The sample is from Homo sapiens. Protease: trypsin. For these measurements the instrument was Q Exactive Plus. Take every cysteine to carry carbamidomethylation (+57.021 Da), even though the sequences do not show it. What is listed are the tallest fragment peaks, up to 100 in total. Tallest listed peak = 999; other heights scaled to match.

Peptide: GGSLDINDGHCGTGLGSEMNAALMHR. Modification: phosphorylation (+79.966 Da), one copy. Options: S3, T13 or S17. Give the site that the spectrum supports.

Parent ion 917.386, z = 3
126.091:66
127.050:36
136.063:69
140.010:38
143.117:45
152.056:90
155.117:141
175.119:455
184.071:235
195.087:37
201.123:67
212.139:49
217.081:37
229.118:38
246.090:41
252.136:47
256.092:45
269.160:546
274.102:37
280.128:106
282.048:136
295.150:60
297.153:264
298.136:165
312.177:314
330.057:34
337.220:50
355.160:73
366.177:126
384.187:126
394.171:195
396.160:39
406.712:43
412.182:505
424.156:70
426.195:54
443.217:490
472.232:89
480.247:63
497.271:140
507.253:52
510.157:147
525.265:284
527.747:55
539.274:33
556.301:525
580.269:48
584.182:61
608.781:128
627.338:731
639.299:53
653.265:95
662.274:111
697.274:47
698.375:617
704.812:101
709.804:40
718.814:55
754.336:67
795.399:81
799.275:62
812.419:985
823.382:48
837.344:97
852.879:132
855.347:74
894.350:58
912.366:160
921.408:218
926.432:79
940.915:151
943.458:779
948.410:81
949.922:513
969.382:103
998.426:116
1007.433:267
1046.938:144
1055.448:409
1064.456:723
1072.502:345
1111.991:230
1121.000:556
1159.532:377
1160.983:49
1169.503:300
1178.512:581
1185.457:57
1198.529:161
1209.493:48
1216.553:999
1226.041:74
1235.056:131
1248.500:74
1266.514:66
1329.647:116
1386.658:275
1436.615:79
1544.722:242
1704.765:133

Modified at S3: GGS(ph)LDINDGHCGTGLGSEMNAALMHR. On the basis of y_20++ at 1064.456, y_21++ at 1121.000 and y_22++ at 1178.512, the site that fits is S3, not T13. The fragment evidence, y_20++ at 1064.456, y_22++ at 1178.512 and y_11 at 1216.553, agrees with S3 but not with S17.

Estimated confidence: 0.99
What each peak is: y_1 (175.12) | b_3-H3PO4 (184.07) | internal GH (195.09) | internal LD-CO (201.12) | internal SE (217.08) | internal LD (229.12) | internal MN (246.09) | internal GSE-H2O (256.09) | internal GSE (274.10) | b_3 (282.05) | y_2-NH3 (295.15) | b_4-H3PO4 (297.15) | y_2 (312.18) | y_7++ (406.71) | b_5-H3PO4 (412.18) | internal NDGH (424.16) | y_3-NH3 (426.20) | y_3 (443.22) | y_8++ (472.23) | b_5 (510.16) | b_6-H3PO4 (525.27) | y_9-H2O++ (527.75) | y_4-NH3 (539.27) | y_4 (556.30) | y_10++ (580.27) | y_11++ (608.78) | y_5 (627.34) | b_14-H3PO4++ (662.27) | y_6 (698.38) | b_15-H3PO4++ (718.81) | b_8-H3PO4 (754.34) | y_7-NH3 (795.40) | y_7 (812.42) | y_16++ (852.88) | y_17++ (921.41) | y_8-NH3 (926.43) | y_18-H2O++ (940.92) | y_8 (943.46) | b_10-H3PO4 (948.41) | y_18++ (949.92) | y_19-H2O++ (998.43) | y_19++ (1007.43) | y_20-H2O++ (1055.45) | y_20++ (1064.46) | y_9 (1072.50) | y_21-H2O++ (1111.99) | y_21++ (1121.00) | y_10 (1159.53) | y_22-H2O++ (1169.50) | y_22++ (1178.51) | y_11 (1216.55) | y_23-H2O++ (1226.04) | y_23++ (1235.06) | b_13-H3PO4 (1266.51) | y_12 (1329.65) | y_13 (1386.66) | b_15-H3PO4 (1436.62) | y_15 (1544.72) | y_16 (1704.77)